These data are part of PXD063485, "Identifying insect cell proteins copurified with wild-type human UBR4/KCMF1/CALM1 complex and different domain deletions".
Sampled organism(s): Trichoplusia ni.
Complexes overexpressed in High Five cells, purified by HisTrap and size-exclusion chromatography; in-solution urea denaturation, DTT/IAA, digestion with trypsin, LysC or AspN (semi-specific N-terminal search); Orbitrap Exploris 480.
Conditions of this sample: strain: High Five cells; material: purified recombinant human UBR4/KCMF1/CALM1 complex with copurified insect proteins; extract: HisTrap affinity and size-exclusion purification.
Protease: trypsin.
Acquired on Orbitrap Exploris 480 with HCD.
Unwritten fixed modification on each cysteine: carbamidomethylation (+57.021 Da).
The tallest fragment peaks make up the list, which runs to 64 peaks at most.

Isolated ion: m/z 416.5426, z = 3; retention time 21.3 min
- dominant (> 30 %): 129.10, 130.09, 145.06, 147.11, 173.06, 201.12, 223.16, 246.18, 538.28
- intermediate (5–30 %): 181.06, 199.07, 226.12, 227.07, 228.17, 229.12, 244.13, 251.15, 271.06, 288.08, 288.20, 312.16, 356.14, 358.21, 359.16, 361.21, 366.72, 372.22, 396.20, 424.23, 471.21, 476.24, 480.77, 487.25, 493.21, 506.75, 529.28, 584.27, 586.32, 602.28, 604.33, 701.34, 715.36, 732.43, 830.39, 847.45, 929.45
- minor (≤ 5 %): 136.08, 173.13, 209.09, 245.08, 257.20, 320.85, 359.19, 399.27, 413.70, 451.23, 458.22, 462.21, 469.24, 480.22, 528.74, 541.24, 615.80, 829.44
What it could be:
#1 (+43.01)-EDIDKKDDVK, probability 0.90
PTMs: carbamylation on the N-terminus | Elemental formula: C51H86N14O22 | Calculated monoisotopic mass: 1246.6041 Da | Error: +1.5 ppm | Bond coverage: 9 of 9 | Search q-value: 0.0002 | Source protein: Chromodomain-helicase-DNA-binding protein Mi-2 homolog isoform X1 (LOC113504594, A0A7E5WPT3) | Protein positions: 1667-1676 | Taxon: Trichoplusia ni
Peaks accounted for:
147.11 → y1 +K
246.18 → y2 +V
361.21 → y3 +D
476.24 → y4 +D
604.33 → y5 +K
732.43 → y6 +K
366.72 → y6^2
847.45 → y7 +D
424.23 → y7^2
480.77 → y8^2 +I
320.85 → y8^3
538.28 → y9^2 +D
359.19 → y9^3
173.06 → b1 +(+43.01)-E
288.08 → b2 +D
129.10 → y1-18
130.09 → y1-17
228.17 → y2-18
458.22 → y4-18
586.32 → y5-18
358.21 → y6-17^2
829.44 → y7-18
529.28 → y9-18^2
493.21 → b8-17^2
145.06 → a1
201.12 → DI-28 internal
229.12 → DI internal
244.13 → DK internal
257.20 → KK internal
359.16 → KDD internal
372.22 → DKK internal
487.25 → DKKD internal